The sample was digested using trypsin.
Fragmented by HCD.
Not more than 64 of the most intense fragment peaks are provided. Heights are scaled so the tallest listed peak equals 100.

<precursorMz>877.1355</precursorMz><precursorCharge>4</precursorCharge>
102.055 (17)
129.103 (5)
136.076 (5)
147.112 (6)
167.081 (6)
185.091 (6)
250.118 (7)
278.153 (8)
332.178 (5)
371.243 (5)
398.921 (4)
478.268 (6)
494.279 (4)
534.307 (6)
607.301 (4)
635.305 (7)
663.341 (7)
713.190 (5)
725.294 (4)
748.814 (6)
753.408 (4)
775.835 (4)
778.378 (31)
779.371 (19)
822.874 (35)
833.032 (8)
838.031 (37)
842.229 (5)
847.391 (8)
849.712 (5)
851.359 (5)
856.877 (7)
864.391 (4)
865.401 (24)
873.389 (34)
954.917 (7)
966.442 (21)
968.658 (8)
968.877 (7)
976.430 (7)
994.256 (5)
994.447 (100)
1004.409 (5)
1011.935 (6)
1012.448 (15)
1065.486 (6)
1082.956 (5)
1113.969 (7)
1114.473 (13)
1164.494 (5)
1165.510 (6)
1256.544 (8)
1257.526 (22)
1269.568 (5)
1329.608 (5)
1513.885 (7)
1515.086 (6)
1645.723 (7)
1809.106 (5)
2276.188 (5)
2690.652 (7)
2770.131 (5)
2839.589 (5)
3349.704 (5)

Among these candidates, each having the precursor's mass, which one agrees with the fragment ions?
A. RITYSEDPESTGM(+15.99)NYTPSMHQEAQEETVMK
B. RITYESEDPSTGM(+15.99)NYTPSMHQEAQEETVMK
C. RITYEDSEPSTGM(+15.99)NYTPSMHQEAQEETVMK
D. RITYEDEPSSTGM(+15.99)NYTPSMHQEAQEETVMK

Which one? C, RITYEDSEPSTGM(+15.99)NYTPSMHQEAQEETVMK. Count of matched b and y ions: 15 for A, 19 for B, 21 for C and 17 for D.

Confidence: secure, 99%
Interpreted peaks:
| m/z | ion |
|---|---|
| 994.45 | b(8) |
| 838.03 | y(22)^3 |
| 822.87 | y(14)^2 |
| 873.39 | y(15)^2 |
| 778.38 | b(6) |
| 865.40 | b(7) |
| 102.06 | imm. E |
| 1114.47 | y(19)^2 isotope |
| 278.15 | y(2) |
| 847.39 | b(7)-18 |
| 1256.54 | y(22)^2 |
| 663.34 | b(5) |
| 1113.97 | y(19)^2 |
| 976.43 | b(8)-18 |
| 954.92 | y(16)^2 |
| 1011.94 | y(17)^2 |
| 167.08 | int PS-18 |
| 478.27 | y(4) |
| 147.11 | y(1) |
| 534.31 | b(4) |
| 185.09 | int PS |
| 129.10 | y(1)-18 |
| 1329.61 | y(11) |
| 136.08 | imm. Y |
| 2770.13 | b(24) |
| 371.24 | b(3) |
| 332.18 | b(5)^2 |
| 1164.49 | y(20)^2 |
| 864.39 | y(15)-18^2 |
| 607.30 | y(5) |